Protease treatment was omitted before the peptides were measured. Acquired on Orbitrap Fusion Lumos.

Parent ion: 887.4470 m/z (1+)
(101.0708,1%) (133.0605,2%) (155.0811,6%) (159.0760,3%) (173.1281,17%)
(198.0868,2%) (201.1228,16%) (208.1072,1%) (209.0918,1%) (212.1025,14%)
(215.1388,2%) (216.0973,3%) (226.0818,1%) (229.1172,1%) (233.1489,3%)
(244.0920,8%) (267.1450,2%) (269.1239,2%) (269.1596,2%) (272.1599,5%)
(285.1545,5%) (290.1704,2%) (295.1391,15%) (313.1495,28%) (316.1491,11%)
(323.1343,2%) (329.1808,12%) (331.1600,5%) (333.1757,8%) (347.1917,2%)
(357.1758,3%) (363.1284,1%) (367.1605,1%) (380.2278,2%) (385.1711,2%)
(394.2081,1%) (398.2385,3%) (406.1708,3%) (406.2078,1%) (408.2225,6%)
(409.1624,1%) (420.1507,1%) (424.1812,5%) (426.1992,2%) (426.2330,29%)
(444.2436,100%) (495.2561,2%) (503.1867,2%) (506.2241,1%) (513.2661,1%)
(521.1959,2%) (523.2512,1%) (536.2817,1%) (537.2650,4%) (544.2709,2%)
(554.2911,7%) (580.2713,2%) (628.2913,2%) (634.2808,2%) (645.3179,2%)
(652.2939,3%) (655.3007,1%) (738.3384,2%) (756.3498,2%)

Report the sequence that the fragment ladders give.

The neutral mass is 886.440 Da for the 1+ precursor at m/z 887.4470.

y ladder from the C-terminus, baseline water + proton = 19.018:
y2 233.1489: +214.1311 = a gap that could be L/I + T
y3 290.1704: +57.0215 = G
y4 347.1917: +57.0213 = G
y5 444.2436: +97.0519 = P
Subtract the last y ion from the whole peptide (MH+): 443.20 = a gap of unknown composition

b series, read from the N-terminus, starting from a proton (1.007):
b2 201.1228: +200.1155 = a gap that could be L/I + S, or T + V
b3 316.1491: +115.0263 = D
b ion 655.3007: +339.1516 = a gap of unknown composition
b ion 756.3498: +101.0491 = T
The gap from the last b ion to the whole peptide (MH+, less water) is 113.09, which corresponds to L/I

b 316.1491 plus y 444.2436 differs from the neutral mass plus two protons by 128.06 = Q

Sequence with mass gaps: (200.1155 Da)DQPGGTL. Any L could be I.

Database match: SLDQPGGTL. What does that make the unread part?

Gap 200.1155 -> SL (200.116)
The peptide's calculated mass is 886.440 Da.

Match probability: 99%
Assigned peaks: [(101.0708, "immonium Q"), (155.0811, "internal-PG"), (159.0760, "internal-GT"), (173.1281, "a2"), (198.0868, "internal-GGT-H2O"), (201.1228, "b2"), (212.1025, "internal-PGG"), (215.1388, "y2-H2O"), (216.0973, "internal-GGT"), (229.1172, "internal-LD"), (233.1489, "y2"), (244.0920, "internal-DQ"), (272.1599, "y3-H2O"), (290.1704, "y3"), (313.1495, "internal-PGGT"), (316.1491, "b3"), (329.1808, "y4-H2O"), (347.1917, "y4"), (357.1758, "internal-LDQ"), (426.1992, "b4-H2O"), (426.2330, "y5-H2O"), (444.2436, "y5"), (523.2512, "b5-H2O"), (554.2911, "y6-H2O"), (580.2713, "b6-H2O"), (655.3007, "b7"), (738.3384, "b8-H2O"), (756.3498, "b8")]